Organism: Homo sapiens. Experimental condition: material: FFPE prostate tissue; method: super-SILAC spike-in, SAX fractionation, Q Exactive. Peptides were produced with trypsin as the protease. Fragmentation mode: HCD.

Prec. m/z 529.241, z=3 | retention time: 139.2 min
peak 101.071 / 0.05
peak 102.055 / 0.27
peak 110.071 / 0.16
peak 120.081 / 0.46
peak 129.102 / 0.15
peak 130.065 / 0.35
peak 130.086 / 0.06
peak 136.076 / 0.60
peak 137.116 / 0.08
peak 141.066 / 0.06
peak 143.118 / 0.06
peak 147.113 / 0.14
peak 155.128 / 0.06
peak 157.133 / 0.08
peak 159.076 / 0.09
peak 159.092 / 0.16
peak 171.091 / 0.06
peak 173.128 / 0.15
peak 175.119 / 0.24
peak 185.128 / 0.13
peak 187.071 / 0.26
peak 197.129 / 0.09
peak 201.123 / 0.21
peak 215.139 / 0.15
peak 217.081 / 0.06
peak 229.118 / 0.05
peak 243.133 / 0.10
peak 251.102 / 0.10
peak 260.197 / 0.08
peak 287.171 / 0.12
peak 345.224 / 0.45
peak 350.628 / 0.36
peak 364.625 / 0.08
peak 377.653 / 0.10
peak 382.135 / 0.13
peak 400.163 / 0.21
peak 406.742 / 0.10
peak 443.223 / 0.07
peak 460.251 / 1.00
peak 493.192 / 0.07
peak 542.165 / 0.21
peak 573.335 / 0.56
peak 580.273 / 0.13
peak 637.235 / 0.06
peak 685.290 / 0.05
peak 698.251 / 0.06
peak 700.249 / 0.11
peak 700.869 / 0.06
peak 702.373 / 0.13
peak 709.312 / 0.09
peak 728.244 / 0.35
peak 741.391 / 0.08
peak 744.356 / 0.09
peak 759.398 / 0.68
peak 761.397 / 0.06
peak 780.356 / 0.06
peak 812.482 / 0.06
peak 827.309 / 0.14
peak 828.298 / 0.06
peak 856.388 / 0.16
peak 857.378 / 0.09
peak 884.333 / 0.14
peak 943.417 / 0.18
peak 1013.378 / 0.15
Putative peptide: DEHC[Carbamidomethyl]WVGELN[Deamidated]GLR (0.99)
Theoretical neutral mass: 1584.6991 Da
Matched intensity: 56%
Bond coverage: 9 of 12
Protein match: Small G protein signaling modulator 3 (SGSM3, Q96HU1)
Protein's organism: Homo sapiens
Residues whose order the peaks leave open: D1-H3, G11-L12
Identified fragments:
460.251,y4+
759.398,y7+
573.335,y5+
345.224,y3+
728.244,b5+
102.055,Imm-E
187.071,int(GE)
175.119,y1+
542.165,b4+
201.123,int(LN[Deamidated]-CO)
159.092,Imm-W
110.071,Imm-H
1013.378,b8+
215.139,int(EL-CO)
827.309,b6+
884.333,b7+
702.373,y6+
382.135,b3+
287.171,y5++
700.249,a5+
243.133,int(EL)
159.076,int(GE-CO)
364.625,b5++
741.391,y7-H2O+
443.223,y4-NH3+
217.081,a2+
229.118,int(LN[Deamidated])